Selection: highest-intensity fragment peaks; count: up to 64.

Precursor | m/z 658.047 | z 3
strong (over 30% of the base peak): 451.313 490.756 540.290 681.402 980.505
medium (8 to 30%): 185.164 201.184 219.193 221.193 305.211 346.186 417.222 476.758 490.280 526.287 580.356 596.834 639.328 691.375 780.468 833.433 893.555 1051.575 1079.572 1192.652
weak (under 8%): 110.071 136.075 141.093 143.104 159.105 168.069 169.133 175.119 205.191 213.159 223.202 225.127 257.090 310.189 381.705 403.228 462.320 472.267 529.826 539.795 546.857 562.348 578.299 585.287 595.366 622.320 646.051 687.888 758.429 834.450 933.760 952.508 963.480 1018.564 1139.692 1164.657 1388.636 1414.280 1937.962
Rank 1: [iTRAQ8plex]-RDDAAFVLVTEK[iTRAQ8plex] 0.99
Mods: an iTRAQ 8-plex tag on the N-terminus and an iTRAQ 8-plex tag on K12
Elemental formula: C74[13C]14H146N22[15N]2O26
Theoretical neutral mass: 1971.1250 Da
Bonds covered: 9 of 11
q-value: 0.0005
Taxon: Phaeodactylum tricornutum
Fragment ions: 185.164 internal-VL-CO, 213.159 internal-VL, 305.211 intact tag, 346.186 b3++, 381.705 b4++, 417.222 b5++, 451.313 y1, 490.756 b6++, 540.290 b7++, 562.348 y2-H2O, 580.356 y2, 596.834 b8++, 681.402 y3, 687.888 b10-H2O++, 780.468 y4, 833.433 b5, 893.555 y5, 952.508 a6, 963.480 b6-NH3, 980.505 b6, 1051.575 a7, 1079.572 b7, 1139.692 y7, 1164.657 a8, 1192.652 b8

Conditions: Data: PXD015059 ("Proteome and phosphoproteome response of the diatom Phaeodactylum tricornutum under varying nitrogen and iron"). The sample comes from Phaeodactylum tricornutum. Recorded for this sample: material: cells. The digesting enzyme was trypsin. Acquisition instrument: LTQ Orbitrap Velos.